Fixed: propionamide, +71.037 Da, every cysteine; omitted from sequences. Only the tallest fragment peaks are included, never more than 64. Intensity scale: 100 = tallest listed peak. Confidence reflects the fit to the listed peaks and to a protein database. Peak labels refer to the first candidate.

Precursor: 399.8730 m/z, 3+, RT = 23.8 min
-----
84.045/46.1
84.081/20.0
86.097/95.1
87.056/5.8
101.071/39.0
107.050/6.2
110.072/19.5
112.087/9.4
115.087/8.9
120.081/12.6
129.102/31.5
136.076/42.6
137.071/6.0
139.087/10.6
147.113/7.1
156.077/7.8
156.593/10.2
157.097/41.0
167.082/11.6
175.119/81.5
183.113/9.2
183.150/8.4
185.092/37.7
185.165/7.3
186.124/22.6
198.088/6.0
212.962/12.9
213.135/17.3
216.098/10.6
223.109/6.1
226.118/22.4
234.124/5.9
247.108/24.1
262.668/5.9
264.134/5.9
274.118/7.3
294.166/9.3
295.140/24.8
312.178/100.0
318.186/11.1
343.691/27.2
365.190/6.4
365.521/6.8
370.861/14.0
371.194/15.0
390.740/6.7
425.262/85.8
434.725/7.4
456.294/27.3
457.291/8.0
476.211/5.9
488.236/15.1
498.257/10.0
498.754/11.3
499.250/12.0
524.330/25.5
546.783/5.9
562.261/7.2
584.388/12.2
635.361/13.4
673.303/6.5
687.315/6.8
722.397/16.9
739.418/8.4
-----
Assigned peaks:
| m/z | ion |
|---|---|
| 84.045 | imm Q-NH3 |
| 86.097 | imm L/I |
| 101.071 | imm Q |
| 110.072 | imm H |
| 112.087 | imm R-NH3 |
| 136.076 | imm Y |
| 156.593 | y2++ |
| 157.097 | a2+ |
| 167.082 | b2-H2O+ |
| 175.119 | y1+ |
| 185.092 | b2+ |
| 213.135 | y3++ |
| 226.118 | internal-PQ |
| 262.668 | y4++ |
| 294.166 | y2-H2O+ |
| 295.140 | b3-H2O+ |
| 312.178 | y2+ |
| 318.186 | y5++ |
| 370.861 | y9+++ |
| 371.194 | y9+++ isotope |
| 425.262 | y3+ |
| 434.725 | y7-NH3++ |
| 476.211 | b4+ |
| 498.257 | y8-H2O++ |
| 498.754 | y8-NH3++ |
| 524.330 | y4+ |
| 546.783 | y9-H2O++ |
| 635.361 | y5+ |
| 722.397 | y6+ |
Peptide call: SPQYSQ(-nh3)VIHR, 75%

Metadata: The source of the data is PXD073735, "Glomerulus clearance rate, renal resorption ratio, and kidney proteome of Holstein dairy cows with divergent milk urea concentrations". The biological material was derived from Bos taurus. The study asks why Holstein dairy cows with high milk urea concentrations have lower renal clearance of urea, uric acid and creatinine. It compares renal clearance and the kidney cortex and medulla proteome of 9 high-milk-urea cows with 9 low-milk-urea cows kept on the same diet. Sample conditions: strain: German Holstein; material: kidney cortex and medulla; medium: total mixed ration, 15% crude protein. The digesting enzyme was trypsin. Tandem mass spectra were obtained on Q Exactive HF.